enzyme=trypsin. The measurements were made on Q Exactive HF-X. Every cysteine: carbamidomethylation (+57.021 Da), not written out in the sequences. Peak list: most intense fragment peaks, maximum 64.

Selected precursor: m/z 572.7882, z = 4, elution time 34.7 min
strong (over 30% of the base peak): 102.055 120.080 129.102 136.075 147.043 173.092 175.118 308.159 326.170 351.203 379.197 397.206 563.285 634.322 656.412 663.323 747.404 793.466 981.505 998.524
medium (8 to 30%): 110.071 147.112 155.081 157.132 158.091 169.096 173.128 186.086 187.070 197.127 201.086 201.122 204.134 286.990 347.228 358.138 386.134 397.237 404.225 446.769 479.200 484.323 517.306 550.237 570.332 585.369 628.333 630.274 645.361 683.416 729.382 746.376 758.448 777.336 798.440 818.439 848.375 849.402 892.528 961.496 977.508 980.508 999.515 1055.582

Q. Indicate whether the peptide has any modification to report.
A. No, nothing to report.

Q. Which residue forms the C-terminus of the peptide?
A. R = arginine.

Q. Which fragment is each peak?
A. immonium E = 102.055 | immonium H = 110.071 | immonium F = 120.080 | immonium Y = 136.075 | y1-NH3 = 158.091 | a2 = 173.092 | y1 = 175.118 | b2 = 201.086 | y7++ = 397.237 | y8++ = 446.769 | y4 = 484.323 | y5 = 585.369 | b6 = 630.274 | y6 = 656.412 | b7 = 777.336 | y7 = 793.466 | b8 = 848.375 | y8 = 892.528

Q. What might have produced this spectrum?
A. AEDKGEFAENAAYVHATPVIR
Match confidence: secure, 99%
Not ruled out: nothing close

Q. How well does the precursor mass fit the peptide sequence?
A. The deviation from the calculated m/z of 572.7881 is +0.2 ppm.